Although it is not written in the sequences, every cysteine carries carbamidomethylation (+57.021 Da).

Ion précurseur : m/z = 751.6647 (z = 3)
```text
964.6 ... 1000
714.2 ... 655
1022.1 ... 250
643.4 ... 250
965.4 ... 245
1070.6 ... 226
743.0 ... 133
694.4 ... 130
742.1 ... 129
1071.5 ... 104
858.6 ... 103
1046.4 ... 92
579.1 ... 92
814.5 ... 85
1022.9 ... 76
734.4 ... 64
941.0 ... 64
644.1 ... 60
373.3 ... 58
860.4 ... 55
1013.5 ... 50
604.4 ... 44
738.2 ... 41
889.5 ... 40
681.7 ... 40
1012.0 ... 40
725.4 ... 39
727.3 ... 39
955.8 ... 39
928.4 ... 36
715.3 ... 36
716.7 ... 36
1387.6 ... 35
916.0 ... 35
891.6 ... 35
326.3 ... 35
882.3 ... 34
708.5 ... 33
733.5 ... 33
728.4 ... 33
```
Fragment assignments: b3 326.3, b11 2+ 604.4, y16 3+ 643.4, y17 3+ 681.7, y11 2+ 694.4, y18 3+ 714.2, y6-H2O 727.3, b7 738.2, y14 2+ 858.6, y7 860.4, y15 2+ 916.0, b16 2+ 941.0, y16 2+ 964.6, y17 2+ 1022.1, y8 1046.4, y18 2+ 1070.6, y11 1387.6
Potential peptides: {"IPDPDAEKPEDWDENEPEK": "99%"}
Modifications: none
Chemical formula: C97H141N23O39
Calculated mass: 2251.9757 Da
Precursor mass error: -1.5 ppm
Matched intensity: 67%
Bond coverage: 10 of 18
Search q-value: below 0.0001
Observed mass: 2251.972 Da
Order taken from the database: A6-E7, P9-D11, D13-E16, P17-K19

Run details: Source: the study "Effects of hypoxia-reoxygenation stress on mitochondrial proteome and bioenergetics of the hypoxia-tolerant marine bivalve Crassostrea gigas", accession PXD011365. Sample from Magallana gigas. Recorded for this sample: material: gill mitochondria; extract: phosphoprotein-enriched mitochondrial proteins. The digestion used trypsin. MS2 resolution: low (0.5 m/z tolerance).